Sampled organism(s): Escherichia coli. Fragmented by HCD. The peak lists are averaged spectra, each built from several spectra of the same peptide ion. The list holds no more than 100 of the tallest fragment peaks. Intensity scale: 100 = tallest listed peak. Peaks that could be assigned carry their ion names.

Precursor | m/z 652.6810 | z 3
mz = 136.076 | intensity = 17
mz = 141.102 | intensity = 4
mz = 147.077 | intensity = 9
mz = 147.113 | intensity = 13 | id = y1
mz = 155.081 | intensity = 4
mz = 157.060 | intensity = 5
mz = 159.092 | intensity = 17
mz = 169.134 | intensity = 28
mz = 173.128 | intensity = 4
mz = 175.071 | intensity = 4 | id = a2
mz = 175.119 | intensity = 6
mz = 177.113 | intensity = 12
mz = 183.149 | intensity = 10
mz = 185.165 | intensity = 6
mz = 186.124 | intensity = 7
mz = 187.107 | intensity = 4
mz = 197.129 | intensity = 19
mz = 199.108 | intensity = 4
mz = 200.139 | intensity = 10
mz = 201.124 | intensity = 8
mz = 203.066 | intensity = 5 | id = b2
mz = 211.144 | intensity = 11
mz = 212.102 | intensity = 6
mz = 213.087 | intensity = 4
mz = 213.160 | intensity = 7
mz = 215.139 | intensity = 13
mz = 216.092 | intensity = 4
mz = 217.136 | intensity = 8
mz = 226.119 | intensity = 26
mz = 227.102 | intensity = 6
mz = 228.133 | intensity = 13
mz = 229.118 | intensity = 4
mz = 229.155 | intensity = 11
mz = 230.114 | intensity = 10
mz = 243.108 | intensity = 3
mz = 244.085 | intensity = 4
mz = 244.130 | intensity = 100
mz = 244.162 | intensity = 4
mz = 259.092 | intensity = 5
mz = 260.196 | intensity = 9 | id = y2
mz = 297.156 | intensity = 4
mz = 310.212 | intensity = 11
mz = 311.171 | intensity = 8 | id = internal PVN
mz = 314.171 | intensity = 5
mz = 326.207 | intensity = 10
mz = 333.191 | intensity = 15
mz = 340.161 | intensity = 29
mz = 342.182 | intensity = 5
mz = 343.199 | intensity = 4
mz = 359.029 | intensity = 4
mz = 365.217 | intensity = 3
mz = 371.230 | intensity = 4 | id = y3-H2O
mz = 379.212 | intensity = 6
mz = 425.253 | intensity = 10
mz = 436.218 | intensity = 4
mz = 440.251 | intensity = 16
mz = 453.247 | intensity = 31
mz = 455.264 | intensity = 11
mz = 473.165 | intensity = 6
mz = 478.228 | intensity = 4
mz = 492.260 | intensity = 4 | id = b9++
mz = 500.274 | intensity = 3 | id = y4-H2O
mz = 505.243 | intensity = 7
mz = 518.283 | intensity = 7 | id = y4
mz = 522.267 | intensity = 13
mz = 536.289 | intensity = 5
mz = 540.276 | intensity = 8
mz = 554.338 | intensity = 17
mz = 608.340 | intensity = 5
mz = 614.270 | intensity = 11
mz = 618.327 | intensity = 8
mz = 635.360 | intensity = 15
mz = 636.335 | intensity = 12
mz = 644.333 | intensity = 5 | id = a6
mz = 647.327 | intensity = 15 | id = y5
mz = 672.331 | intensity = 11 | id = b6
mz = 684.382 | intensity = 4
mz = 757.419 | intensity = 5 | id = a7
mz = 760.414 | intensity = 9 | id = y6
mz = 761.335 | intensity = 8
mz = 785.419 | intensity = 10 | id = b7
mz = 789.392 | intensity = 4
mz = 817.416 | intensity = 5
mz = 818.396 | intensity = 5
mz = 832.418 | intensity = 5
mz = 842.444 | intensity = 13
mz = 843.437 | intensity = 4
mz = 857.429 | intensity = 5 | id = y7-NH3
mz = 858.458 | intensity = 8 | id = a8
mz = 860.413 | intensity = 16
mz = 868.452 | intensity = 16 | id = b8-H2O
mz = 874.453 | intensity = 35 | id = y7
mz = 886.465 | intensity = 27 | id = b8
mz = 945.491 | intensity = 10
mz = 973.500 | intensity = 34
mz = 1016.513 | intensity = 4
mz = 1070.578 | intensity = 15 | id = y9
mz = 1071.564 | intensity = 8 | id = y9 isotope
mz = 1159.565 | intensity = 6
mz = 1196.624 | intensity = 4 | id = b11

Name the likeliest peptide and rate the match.
SDLAREITPVNIEEELK
Match probability: 99%
Other candidates: none in contention

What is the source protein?
DNA gyrase subunit A (gyrA, P0AES4), residues 2 to 18.

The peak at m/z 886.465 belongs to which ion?
For m/z 886.465, the assignment is b8: the first 8 residues (SDLAREIT), charge 1+.